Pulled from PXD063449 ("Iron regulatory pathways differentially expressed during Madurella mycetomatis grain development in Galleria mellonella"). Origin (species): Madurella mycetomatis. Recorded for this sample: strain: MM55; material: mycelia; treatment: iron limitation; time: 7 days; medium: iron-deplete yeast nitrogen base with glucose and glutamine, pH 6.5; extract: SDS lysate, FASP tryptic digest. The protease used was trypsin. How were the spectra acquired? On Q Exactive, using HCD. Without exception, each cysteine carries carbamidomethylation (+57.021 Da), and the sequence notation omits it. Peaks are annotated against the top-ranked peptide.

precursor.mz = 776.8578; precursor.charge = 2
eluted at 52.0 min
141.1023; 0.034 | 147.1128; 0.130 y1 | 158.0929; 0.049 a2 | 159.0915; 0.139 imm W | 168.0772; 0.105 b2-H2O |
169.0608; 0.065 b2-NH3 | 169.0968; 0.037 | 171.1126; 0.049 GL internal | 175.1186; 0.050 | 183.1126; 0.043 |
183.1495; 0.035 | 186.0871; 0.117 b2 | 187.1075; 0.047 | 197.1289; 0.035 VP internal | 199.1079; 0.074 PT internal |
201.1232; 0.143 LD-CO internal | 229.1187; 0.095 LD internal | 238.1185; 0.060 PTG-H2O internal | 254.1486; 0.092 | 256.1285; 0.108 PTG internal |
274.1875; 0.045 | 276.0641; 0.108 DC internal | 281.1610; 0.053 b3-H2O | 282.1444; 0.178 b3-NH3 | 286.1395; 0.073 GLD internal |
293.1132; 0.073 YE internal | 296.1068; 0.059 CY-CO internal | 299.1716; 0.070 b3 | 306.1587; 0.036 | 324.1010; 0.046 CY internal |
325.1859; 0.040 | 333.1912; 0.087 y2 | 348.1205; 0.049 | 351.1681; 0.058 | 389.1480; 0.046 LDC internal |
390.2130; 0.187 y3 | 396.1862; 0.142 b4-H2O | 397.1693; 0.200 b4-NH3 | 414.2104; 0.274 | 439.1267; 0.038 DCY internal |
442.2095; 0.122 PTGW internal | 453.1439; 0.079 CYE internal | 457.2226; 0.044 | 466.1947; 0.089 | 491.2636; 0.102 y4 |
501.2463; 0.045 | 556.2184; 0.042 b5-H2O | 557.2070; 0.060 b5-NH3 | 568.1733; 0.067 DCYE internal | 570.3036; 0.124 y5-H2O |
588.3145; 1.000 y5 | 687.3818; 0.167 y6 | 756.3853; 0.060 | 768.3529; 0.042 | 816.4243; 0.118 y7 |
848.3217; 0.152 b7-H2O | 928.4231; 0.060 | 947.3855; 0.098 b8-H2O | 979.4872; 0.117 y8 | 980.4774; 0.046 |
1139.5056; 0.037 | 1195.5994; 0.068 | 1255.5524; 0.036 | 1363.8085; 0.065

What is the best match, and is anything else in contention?
* QGLDCYEVPTGWK, probability 0.99